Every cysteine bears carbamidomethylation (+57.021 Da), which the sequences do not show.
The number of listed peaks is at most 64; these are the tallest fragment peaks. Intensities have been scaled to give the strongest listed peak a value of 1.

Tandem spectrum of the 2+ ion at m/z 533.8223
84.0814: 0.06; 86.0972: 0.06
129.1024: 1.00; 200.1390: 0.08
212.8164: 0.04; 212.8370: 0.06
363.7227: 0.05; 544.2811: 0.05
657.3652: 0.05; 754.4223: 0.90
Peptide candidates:
1. LAKPLGTNPR [high]
Mods: none; Formula: C47H83N15O13; Mass error: +0.5 ppm; Intensity explained: 51%; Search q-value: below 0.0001; Measured neutral mass: 1065.630 Da; Residues whose order the peaks leave open: L1-K3, G6-R10
Fragment assignments: 84.08 (imm. K-NH3), 86.10 (imm. L/I), 200.14 (int(AK)), 544.28 (y5), 657.37 (y6), 754.42 (y7)

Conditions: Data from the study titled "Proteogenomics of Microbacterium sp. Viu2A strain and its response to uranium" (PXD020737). Sample source (organism): Microbacterium sp. The sample: strain: Viu2A. The proteins had been digested by trypsin. Spectra from Q Exactive HF.